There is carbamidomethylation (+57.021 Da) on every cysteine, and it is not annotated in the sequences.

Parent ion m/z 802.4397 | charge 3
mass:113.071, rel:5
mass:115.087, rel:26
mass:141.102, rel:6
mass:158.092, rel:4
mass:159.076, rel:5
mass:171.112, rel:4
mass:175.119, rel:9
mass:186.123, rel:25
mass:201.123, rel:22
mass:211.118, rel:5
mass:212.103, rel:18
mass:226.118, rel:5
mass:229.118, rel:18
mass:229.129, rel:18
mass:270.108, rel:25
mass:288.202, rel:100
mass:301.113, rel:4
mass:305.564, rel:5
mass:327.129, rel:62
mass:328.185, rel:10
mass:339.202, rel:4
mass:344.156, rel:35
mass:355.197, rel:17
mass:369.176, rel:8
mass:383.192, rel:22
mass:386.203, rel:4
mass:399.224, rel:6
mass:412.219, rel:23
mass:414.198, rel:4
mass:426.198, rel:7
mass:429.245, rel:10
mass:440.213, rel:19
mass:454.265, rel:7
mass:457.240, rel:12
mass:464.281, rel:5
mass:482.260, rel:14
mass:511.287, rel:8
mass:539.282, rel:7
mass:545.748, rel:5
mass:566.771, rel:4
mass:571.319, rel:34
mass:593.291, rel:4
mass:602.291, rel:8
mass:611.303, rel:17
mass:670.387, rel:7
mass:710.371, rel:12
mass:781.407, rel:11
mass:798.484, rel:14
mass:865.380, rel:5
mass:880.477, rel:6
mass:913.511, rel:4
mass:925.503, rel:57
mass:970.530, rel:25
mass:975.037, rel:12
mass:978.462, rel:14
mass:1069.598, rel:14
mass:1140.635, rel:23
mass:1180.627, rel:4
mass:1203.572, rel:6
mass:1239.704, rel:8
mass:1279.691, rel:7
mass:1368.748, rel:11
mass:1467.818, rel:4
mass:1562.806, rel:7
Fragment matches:
ion	m/z
y1 +R	175.119
y2 +I	288.202
y5 +PAD	571.319
y6 +V	670.387
y7 +K	798.484
y8 +D	913.511
y9 +G	970.530
y10 +V	1069.598
y11 +A	1140.635
y12 +V	1239.704
y13 +E	1368.748
y14 +V	1467.818
y18++	925.503
y19++ +V	975.037
b2 +AR(cit)	229.129
b3 +D	344.156
b4 +I	457.240
y1-NH3	158.092
y3-NH3	386.203
b2-H2O	211.118
b2-NH3	212.103
b3-NH3	327.129
b4-NH3	440.213
b5-NH3	539.282
a4	429.245
internal-VA	171.112
internal-DI-CO	201.123
internal-DI	229.118
internal-PGD	270.108
internal-DIV	328.185
internal-VPGD	369.176
internal-PGDI	383.192
internal-VEVA	399.224
internal-PGDIV	482.260
internal-PGDIVE	611.303
Sequence: AR(cit)DIVPGDIVEVAVGDKVPADIR
How sure: tentative
Alternative assignments: AR(cit)DIVPGDIVEVAVGDKVPADLR [tentative]
Leucine and isoleucine cannot be told apart here.

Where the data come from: Organism(s): Mus musculus. The enzyme used for digestion was trypsin. Fragmentation was done with HCD.